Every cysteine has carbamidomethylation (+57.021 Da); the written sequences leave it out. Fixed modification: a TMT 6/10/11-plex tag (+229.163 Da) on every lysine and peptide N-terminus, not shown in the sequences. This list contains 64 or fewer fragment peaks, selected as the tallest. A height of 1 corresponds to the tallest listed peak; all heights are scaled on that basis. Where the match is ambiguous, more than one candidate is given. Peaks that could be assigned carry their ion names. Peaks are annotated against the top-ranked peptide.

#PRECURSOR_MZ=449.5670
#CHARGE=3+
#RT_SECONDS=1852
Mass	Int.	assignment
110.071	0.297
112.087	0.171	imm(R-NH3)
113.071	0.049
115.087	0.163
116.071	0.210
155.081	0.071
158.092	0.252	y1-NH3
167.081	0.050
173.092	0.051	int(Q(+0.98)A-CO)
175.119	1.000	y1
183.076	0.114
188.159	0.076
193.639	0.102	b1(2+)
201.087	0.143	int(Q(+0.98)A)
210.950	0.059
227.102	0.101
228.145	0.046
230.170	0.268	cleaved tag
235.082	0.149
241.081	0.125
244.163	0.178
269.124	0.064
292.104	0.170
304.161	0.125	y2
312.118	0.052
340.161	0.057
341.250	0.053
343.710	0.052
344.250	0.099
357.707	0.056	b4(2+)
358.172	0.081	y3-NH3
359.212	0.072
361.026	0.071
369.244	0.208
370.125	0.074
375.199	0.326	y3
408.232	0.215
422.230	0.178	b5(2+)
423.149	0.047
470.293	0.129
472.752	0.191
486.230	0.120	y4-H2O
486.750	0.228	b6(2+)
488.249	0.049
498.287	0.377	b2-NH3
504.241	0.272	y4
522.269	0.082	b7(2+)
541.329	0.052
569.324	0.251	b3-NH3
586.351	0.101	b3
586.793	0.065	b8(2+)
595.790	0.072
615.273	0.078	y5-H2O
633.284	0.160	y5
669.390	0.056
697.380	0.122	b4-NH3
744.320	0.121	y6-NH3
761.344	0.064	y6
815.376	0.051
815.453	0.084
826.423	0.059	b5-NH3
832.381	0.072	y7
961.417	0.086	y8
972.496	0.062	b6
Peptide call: RQ(+0.98)AQEEAER
Certainty: high, 99%
Modified residues: deamidation on Q2
Calculated monoisotopic mass: 1345.6789 Da
Precursor mass error: +0.2 ppm
Matched intensity: 58%
Bonds covered: 8 of 8
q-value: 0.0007
From protein: Plectin (PLEC, Q15149)
Position in protein: 1627-1635
Taxon: Homo sapiens
Order not shown by the fragments: none

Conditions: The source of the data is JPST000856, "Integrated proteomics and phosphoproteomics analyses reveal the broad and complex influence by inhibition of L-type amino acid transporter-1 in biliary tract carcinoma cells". Species sampled: Homo sapiens. The sample: strain: KKU-213; material: biliary tract cancer cells; extract: whole proteome. enzyme=trypsin. Which instrument? Q Exactive.